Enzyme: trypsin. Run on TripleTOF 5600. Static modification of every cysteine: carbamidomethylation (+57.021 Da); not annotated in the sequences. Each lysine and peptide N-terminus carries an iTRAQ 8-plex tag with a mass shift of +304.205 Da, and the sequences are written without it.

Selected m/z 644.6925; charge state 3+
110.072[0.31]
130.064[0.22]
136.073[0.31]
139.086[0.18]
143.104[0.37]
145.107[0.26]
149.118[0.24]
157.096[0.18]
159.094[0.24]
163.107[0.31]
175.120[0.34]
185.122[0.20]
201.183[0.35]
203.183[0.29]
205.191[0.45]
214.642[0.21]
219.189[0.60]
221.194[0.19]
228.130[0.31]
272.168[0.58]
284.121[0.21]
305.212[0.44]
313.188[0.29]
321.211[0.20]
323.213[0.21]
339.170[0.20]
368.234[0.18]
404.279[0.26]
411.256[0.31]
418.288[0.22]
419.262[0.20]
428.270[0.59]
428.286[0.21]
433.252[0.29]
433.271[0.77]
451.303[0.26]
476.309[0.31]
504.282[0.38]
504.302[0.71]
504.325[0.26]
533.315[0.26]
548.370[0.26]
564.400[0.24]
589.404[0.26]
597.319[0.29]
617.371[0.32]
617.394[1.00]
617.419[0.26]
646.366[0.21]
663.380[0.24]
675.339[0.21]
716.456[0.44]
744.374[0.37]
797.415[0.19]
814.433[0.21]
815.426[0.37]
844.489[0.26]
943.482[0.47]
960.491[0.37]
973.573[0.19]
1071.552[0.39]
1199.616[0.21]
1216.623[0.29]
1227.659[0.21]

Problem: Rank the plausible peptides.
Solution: QALVQQGAAFADRPR
Probability: 99%

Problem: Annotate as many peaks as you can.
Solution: 175.120 -> y1 | 272.168 -> y2 | 428.270 -> y3 | 214.642 -> y3²⁺ | 960.491 -> y9 | 1216.623 -> y11 | 433.271 -> b1 | 504.302 -> b2 | 617.394 -> b3 | 716.456 -> b4 | 597.319 -> y5-NH3 | 744.374 -> y6-NH3 | 814.433 -> y7-H2O | 815.426 -> y7-NH3 | 943.482 -> y9-NH3 | 1071.552 -> y10-NH3 | 476.309 -> a2 | 589.404 -> a3 | 305.212 -> whole tag

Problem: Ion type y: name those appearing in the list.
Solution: y1, y2, y3, y9 and y11.

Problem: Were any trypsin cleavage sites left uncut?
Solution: None were missed.

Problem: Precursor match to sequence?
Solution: Theoretical m/z = 644.6954, thus error = -4.5 ppm.

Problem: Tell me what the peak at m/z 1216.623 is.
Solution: mz=1216.623; ion=y11; description=the last 11 residues (QQGAAFADRPR), charge 1+